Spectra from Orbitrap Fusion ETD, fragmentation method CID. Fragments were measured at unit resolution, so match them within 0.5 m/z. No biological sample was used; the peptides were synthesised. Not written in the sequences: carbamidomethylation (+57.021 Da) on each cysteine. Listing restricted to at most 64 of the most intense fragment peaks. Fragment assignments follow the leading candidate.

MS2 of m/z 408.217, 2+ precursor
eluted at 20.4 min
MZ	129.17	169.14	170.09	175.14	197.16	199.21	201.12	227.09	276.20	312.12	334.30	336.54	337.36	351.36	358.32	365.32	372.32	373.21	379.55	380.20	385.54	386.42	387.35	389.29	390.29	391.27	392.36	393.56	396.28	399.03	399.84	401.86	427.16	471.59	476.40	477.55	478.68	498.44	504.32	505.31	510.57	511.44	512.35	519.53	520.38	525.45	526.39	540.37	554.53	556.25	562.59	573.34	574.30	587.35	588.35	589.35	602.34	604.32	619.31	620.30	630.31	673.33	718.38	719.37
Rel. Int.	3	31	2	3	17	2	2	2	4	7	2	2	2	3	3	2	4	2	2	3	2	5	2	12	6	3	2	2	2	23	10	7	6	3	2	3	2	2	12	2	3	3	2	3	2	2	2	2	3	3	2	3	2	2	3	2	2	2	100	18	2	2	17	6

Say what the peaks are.
y1 175.14, y2 276.20, y3 389.29, y4 504.32, y5 619.31, y6 718.38, b2 197.16, b3 312.12, b4 427.16, b5 540.37, y3-NH3 372.32, a2 169.14, prec-H2O++ 399.03, y4 M+1 505.31, y5 M+1 620.30, y6 M+1 719.37

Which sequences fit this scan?
PVDDLTR
Conf.: 99%

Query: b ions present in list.
b2, b3, b4 and b5.